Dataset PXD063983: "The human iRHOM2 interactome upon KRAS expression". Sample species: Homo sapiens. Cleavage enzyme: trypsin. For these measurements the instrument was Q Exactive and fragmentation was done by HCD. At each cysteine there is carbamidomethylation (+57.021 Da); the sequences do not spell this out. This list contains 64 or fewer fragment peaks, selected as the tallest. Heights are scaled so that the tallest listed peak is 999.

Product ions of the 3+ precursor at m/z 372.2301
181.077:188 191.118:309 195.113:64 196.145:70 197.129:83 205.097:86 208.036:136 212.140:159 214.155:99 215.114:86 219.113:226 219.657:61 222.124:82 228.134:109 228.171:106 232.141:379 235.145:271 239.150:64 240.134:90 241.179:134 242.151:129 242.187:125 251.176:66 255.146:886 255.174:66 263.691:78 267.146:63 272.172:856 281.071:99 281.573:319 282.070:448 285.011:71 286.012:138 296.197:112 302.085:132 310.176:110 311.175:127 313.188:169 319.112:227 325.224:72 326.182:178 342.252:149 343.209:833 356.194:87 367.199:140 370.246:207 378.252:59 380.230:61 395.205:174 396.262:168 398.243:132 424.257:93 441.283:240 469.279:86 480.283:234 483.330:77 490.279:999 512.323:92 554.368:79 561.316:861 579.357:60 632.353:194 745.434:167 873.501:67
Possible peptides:
  IKQLAAFAPR, 99%
Chemical formula: C52H87N15O12
Mass error: +2.3 ppm
Explained intensity: 55%
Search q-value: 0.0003
Taxon: Homo sapiens
Precursor neutral mass: 1113.668 Da
Fragment assignments: int. AF-28 at 191.118; int. QL-28 at 214.155; int. AF at 219.113; int. QL at 242.151; b2 at 242.187; y2-17 at 255.146; y2 at 272.172; int. QLA at 313.188; y3-17 at 326.182; a3 at 342.252; y3 at 343.209; b3 at 370.246; int. KQLA at 441.283; b4 at 483.330; y4 at 490.279; b5 at 554.368; y5 at 561.316; y6 at 632.353; y7 at 745.434; y8 at 873.501